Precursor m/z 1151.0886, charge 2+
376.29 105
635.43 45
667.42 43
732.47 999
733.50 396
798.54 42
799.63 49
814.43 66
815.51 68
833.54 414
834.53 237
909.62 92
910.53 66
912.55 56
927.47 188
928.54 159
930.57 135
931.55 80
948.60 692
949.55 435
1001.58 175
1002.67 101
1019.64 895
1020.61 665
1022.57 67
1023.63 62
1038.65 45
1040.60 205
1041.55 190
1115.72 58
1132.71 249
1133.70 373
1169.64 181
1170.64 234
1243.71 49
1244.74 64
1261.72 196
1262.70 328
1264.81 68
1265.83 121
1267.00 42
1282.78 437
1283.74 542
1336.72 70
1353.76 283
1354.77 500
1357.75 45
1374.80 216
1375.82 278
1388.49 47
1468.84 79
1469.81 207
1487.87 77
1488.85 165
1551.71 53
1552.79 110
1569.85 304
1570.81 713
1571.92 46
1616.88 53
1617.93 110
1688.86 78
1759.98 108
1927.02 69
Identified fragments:
376.29 → y(1)+
635.43 → y(4)+
732.47 → y(5)+
833.54 → y(6)+
948.60 → y(7)+
1019.64 → y(8)+
1132.71 → y(9)+
1261.72 → y(10)+
1374.80 → y(11)+
1487.87 → y(12)+
1616.88 → y(13)+
814.43 → b(8)+
927.47 → b(9)+
1040.60 → b(10)+
1169.64 → b(11)+
1282.78 → b(12)+
1353.76 → b(13)+
1468.84 → b(14)+
1569.85 → b(15)+
815.51 → y(6)-H2O+
930.57 → y(7)-H2O+
1001.58 → y(8)-H2O+
1115.72 → y(9)-NH3+
1243.71 → y(10)-H2O+
1244.74 → y(10)-NH3+
1357.75 → y(11)-NH3+
1469.81 → y(12)-H2O+
667.42 → b(7)-H2O+
909.62 → b(9)-H2O+
1022.57 → b(10)-H2O+
1264.81 → b(12)-H2O+
1265.83 → b(12)-NH3+
1336.72 → b(13)-NH3+
1551.71 → b(15)-H2O+
1552.79 → b(15)-NH3+
733.50 → y(5)+ M+1
834.53 → y(6)+ M+1
949.55 → y(7)+ M+1
1002.67 → y(8)-H2O+ M+1
1020.61 → y(8)+ M+1
1267.00 → b(12)-NH3+ M+1
Peptide matches:
1. EDAQVAAEILEIADTPSGDK(tmt) (99%)
Explained intensity: 67%
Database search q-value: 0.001
From protein: Annexin A6 (ANXA6, P08133)
Protein positions: 521-540
Taxon: Homo sapiens
Measured neutral mass: 2300.163 Da
Order not fixed by the main ion series: E1-A7, S17-D19

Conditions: The sample derives from Homo sapiens. Recorded for this sample: run type: fraction series; strain: Jurkat; material: cells; health: T-cell acute lymphoblastic leukemia cell line; time: 4 hours; tmt channels: vehicle (DMSO) x3, ALV1 1 µM, ALV2 1 µM; fraction: 14. The protease here was trypsin. MS instrument: Orbitrap Fusion Lumos | fragmentation: CID. Expect fragment mass errors of up to 0.5 m/z.